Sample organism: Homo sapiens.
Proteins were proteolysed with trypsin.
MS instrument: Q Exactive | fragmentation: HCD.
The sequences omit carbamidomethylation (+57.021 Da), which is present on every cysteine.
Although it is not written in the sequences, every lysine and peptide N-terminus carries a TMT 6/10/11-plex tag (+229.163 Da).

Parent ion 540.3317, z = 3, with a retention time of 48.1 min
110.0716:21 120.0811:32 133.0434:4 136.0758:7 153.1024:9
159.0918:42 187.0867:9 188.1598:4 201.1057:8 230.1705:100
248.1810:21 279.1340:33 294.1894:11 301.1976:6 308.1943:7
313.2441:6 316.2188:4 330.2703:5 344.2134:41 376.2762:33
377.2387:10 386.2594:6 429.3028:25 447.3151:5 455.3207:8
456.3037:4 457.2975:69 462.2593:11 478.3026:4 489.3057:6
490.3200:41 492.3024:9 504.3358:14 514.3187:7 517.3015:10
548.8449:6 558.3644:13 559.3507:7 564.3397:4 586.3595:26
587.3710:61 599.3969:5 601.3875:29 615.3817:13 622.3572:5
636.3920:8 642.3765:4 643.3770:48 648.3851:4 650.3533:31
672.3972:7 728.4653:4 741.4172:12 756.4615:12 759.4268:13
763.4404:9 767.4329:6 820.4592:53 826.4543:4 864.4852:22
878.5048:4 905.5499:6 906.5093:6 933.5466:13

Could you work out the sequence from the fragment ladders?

Precursor at m/z 540.3317 and 3+, hence neutral mass 1617.973 Da.

b series, N-terminal end first, starting from the mass of a proton (1.007):
b1 377.2387: +376.2314 = F with the terminal +229.16
b2 490.3200: +113.0813 = L/I
b3 650.3533: +160.0333 = C(+57.02)
b4 763.4404: +113.0871 = L/I
b5 820.4592: +57.0188 = G
b6 933.5466: +113.0874 = L/I
Final b -> MH+ less water: 667.42 = an unassigned stretch

So far the sequence reads FLCLGL(667.42 Da), with masses in place of the unread parts. Read L as L or I.

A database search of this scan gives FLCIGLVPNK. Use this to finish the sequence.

The gap of 667.42 is VPNK(tmt), calculated 667.422.
Whole peptide: calculated 1617.968 Da, measured 1617.973.

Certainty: 0.99
Fragment annotation: 120.0811 [immonium F], 133.0434 [immonium C(cam)], 230.1705 [intact tag], 294.1894 [y3 2+], 376.2762 [y1], 377.2387 [b1], 490.3200 [b2], 587.3710 [y3], 622.3572 [a3], 650.3533 [b3], 763.4404 [b4], 820.4592 [b5], 905.5499 [a6], 933.5466 [b6]